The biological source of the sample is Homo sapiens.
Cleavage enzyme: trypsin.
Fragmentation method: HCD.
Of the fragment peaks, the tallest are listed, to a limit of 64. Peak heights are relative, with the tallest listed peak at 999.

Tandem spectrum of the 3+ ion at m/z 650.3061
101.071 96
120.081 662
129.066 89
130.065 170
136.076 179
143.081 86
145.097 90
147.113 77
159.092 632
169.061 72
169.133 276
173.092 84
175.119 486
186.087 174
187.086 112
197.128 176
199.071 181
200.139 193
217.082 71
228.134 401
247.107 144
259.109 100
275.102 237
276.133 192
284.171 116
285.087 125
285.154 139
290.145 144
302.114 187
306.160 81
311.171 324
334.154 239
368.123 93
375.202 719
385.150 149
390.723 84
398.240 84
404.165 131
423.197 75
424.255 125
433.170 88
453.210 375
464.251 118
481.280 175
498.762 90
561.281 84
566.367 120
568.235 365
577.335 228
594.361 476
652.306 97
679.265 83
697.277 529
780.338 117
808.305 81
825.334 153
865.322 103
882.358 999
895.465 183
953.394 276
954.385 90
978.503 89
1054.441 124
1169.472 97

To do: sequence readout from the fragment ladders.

The precursor ion (m/z 650.3061, charge 3+) has a neutral mass of 1947.896 Da.

y ions read from the C-terminal end; the starting point is water plus a proton (19.018):
y1 175.119: +156.101 = R
y2 290.145: +115.026 = D
y3 453.210: +163.065 = Y
y4 568.235: +115.025 = D
y5 697.277: +129.042 = E
y6 825.334: +128.057 = Q
y7 882.358: +57.024 = G
y8 953.394: +71.036 = A
y9 1054.441: +101.047 = T
y10 1169.472: +115.031 = D
Remaining mass between the last y ion and MH+: 779.43 = a gap that this step does not resolve

b series | from N-terminus | start H+ (1.007):
b2 197.128: +196.121 = a gap that may be P + V (this step gives no order)
b3 311.171: +114.043 = N
b4 424.255: +113.084 = L/I
b5 481.280: +57.025 = G
b6 594.361: +113.081 = L/I
b8 895.465: +301.104 = a gap that may be D + W (this step gives no order)

From b 594.361, y 1169.472 and the neutral mass: 186.08 = W

From these steps alone: {196.121}NLGLWDTAGQEDYDR. Leu and Ile weigh the same, so both are written L.

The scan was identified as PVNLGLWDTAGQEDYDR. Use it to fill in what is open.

Gap 196.121 -> PV (196.121)
Its calculated mass is 1947.896 Da, and the precursor gives 1947.896.

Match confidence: confident, 99%
Peak annotations: 101.07 = imm(Q), 129.07 = internal AG, 136.08 = imm(Y), 145.10 = internal TA-CO, 159.09 = imm(W), 169.13 = a2, 173.09 = internal TA, 175.12 = y1, 186.09 = internal GQ, 197.13 = b2, 199.07 = internal DT-H2O, 200.14 = internal NL-CO, 217.08 = internal DT, 228.13 = internal NL, 285.15 = internal NLG, 290.15 = y2, 302.11 = internal WD, 311.17 = b3, 398.24 = internal NLGL, 404.17 = y6-H2O++, 424.26 = b4, 433.17 = y7-NH3++, 453.21 = y3, 464.25 = b5-NH3, 481.28 = b5, 566.37 = a6, 568.24 = y4, 577.34 = b6-NH3, 594.36 = b6, 679.27 = y5-H2O, 697.28 = y5, 808.31 = y6-NH3, 825.33 = y6, 882.36 = y7, 895.47 = b8, 953.39 = y8, 978.50 = b9-H2O, 1054.44 = y9, 1169.47 = y10